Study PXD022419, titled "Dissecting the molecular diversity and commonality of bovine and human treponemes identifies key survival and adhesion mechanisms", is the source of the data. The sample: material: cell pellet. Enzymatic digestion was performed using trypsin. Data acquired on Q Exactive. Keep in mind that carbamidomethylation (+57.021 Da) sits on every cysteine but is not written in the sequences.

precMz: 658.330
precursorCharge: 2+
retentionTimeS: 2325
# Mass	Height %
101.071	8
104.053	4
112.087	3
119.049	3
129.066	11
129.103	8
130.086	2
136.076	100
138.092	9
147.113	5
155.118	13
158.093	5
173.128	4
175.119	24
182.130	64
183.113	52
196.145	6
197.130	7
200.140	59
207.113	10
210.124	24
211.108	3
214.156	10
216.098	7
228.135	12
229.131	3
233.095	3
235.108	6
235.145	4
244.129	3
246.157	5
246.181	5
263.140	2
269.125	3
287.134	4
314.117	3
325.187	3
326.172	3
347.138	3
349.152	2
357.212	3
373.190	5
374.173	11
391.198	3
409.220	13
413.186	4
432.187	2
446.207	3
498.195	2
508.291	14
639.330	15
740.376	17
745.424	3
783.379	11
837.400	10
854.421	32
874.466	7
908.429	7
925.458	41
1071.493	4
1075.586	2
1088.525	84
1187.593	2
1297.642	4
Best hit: QVYANTMVYAR
Conf.: confident, 99%
Mods: none; Molecular formula: C58H90N16O17S; Calculated mass: 1314.6391 Da; Share of listed intensity explained: 69%; Neutral mass: 1314.645 Da; Order not fixed by the main ion series: none
Peak identities:
- 101.071: a1
- 104.053: immonium M
- 112.087: immonium R-NH3
- 136.076: immonium Y
- 158.093: y1-NH3
- 175.119: y1
- 200.140: a2
- 207.113: internal YA-CO
- 210.124: b2-H2O
- 211.108: b2-NH3
- 216.098: internal NT
- 228.135: b2
- 229.131: y2-NH3
- 233.095: internal TM
- 235.108: internal YA
- 235.145: internal VY-CO
- 246.157: y2
- 263.140: internal VY
- 269.125: internal ANT-H2O
- 287.134: internal ANT
- 347.138: internal NTM
- 349.152: internal YAN
- 373.190: b3-H2O
- 374.173: b3-NH3
- 391.198: b3
- 409.220: y3
- 446.207: internal NTMV
- 508.291: y4
- 639.330: y5
- 740.376: y6
- 837.400: y7-NH3
- 854.421: y7
- 908.429: y8-NH3
- 925.458: y8
- 1071.493: y9-NH3
- 1088.525: y9
- 1187.593: y10